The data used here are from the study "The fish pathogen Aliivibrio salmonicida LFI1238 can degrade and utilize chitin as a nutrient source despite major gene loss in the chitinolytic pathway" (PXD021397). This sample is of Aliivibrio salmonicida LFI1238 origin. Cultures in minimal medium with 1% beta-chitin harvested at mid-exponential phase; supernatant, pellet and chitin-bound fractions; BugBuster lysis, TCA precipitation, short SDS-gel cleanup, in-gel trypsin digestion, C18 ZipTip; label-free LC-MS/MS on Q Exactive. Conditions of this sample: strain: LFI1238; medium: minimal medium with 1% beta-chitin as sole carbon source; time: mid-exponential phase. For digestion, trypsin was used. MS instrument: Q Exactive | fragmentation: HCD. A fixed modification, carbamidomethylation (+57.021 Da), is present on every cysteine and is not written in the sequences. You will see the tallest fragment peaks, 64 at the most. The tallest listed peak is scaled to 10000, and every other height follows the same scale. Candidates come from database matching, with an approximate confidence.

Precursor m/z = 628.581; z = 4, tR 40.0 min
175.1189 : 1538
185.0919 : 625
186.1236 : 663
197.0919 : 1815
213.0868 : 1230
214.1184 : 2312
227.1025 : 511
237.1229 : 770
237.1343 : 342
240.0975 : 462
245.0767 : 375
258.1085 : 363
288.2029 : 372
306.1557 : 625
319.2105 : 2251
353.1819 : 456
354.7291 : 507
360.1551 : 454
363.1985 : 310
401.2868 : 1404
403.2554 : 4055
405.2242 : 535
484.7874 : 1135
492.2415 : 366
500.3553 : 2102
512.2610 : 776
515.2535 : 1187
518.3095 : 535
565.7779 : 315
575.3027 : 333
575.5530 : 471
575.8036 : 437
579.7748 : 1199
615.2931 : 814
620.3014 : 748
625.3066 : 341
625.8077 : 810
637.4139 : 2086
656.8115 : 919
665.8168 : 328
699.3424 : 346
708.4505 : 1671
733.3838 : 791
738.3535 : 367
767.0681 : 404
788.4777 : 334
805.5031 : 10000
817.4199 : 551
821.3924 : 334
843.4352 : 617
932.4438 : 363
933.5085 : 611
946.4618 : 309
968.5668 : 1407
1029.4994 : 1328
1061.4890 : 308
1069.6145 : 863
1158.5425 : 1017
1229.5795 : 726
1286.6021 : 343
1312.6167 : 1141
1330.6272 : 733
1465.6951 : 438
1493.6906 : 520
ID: VNPDFIRVDADEATYPAHVILR
How sure: very likely, 90%
Modifications: none
Calculated monoisotopic mass: 2510.2918 Da
From protein: Metal-dependent carboxypeptidase (VSAL_I1800, B6ENJ5)
Location: 339-360
Observed mass: 2510.295 Da
Assignments: y7 (805.5031), y7^2+ (403.2554), b2 (214.1184), y5^2+ (319.2105), y4 (500.3553), y5 (637.4139), b2-17 (197.0919), y6 (708.4505), y1 (175.1189), y8 (968.5668), y3 (401.2868), internal PD (213.0868), y8^2+ (484.7874), y9 (1069.6145), a2 (186.1236), internal PD-28 (185.0919), internal PAH (306.1557), internal PAHV (405.2242), internal PAHVI (518.3095), y6^2+ (354.7291), y20^4+ 13C (575.5530), internal PDF (360.1551), y20^4+ 13C2 (575.8036), internal DE (245.0767), y2 (288.2029), internal HV (237.1343), y7-17 (788.4777), y20^4+ (575.3027)